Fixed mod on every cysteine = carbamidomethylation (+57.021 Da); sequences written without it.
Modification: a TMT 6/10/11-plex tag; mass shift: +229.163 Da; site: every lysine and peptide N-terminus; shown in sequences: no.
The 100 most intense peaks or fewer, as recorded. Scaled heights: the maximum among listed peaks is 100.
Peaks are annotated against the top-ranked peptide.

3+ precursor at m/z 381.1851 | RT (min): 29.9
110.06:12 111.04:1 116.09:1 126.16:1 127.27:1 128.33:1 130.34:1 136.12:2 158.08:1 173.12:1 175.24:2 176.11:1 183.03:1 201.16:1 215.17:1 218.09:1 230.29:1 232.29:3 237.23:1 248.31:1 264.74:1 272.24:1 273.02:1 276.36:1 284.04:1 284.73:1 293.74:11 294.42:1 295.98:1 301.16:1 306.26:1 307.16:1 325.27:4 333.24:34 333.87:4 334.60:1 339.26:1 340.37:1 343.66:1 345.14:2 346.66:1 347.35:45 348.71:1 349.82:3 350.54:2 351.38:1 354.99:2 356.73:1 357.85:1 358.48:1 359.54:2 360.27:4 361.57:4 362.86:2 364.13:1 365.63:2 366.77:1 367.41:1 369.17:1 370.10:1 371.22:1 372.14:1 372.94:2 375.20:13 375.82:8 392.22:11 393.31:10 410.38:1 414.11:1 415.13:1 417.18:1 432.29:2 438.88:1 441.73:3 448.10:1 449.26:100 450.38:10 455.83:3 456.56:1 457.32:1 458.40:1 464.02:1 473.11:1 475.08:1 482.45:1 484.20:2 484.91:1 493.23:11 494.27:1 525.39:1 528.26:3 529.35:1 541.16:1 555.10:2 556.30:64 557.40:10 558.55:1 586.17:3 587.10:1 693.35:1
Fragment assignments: 232.29 -> y2, 392.22 -> y3, 449.26 -> y4, 586.17 -> y5, 293.74 -> y5^2, 556.30 -> b2, 347.35 -> b3^2, 455.83 -> b5^2, 484.20 -> b6^2, 528.26 -> a2, 110.06 -> imm(H), 136.12 -> imm(Y), 450.38 -> y4 13C, 557.40 -> b2 13C, 587.10 -> y5 13C
Peptide: YYHGCGR, 99%
Mods: only the fixed ones | Formula: C47[13C]4H73N14[15N]O13S | Precursor mass error: -0.2 ppm | Protein match: Ubiquitin carboxyl-terminal hydrolase 47 C-terminal domain-containing protein (PAPYR_2407, A0ABQ8UQB4) | Protein positions: 319-325 | Species: Paratrimastix pyriformis

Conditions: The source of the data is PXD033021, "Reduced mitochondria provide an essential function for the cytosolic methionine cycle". Species sampled: Paratrimastix pyriformis. Experimental condition: material: cells; tmt channels: differential centrifugation subcellular fractions (LOPIT). Proteins were subjected to digestion with trypsin. Mass spectrometer: Orbitrap Fusion. Fragmentation method: CID. Expect fragment mass errors of up to 0.5 m/z.